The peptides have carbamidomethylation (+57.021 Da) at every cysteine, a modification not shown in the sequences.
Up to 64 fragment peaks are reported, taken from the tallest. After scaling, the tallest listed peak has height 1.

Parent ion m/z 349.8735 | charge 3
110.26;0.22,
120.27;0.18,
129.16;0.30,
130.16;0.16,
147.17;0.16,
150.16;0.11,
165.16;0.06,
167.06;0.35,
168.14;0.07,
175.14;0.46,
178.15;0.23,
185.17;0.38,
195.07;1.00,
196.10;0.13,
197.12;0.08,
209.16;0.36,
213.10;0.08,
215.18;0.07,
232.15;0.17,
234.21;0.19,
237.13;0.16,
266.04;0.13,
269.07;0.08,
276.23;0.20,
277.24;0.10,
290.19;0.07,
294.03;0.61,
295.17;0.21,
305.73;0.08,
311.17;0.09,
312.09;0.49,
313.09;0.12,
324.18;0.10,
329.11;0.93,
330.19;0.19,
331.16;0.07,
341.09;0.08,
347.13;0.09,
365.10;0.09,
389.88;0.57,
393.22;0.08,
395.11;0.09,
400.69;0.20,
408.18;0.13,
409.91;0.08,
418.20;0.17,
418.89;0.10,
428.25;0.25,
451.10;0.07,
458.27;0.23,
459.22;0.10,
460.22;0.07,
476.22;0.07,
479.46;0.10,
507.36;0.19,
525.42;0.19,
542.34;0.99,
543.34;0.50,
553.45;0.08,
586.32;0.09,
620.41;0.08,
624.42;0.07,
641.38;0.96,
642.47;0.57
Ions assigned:
y1 +R	175.14
y2 +G	232.15
y3 +P	329.11
y3++	165.16
y4 +V	428.25
y5 +N	542.34
y6 +V	641.38
y7++ +H	389.88
y8++ +G	418.20
b2 +IV	213.10
b6	620.41
a2	185.17
y3-H2O or b6++	311.17
Peptide call: IVGHVNVPGR [99%]
Modified residues: none; Molecular formula: C46H78N16O12; Precursor mass error: +0.2 ppm; Backbone bonds with an ion: 8 of 9; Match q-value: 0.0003

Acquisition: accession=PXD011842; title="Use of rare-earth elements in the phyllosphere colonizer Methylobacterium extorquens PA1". Organism(s): Methylorubrum extorquens PA1. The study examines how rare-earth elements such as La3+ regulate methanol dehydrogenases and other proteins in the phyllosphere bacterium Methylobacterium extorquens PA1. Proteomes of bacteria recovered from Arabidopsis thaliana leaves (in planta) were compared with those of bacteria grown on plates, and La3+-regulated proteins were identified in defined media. Sample conditions: strain: PA1; material: bacterial cells. The sample was digested using trypsin. Spectra from Orbitrap Fusion, fragmentation method HCD. Fragments were measured at unit resolution, so match them within 0.5 m/z.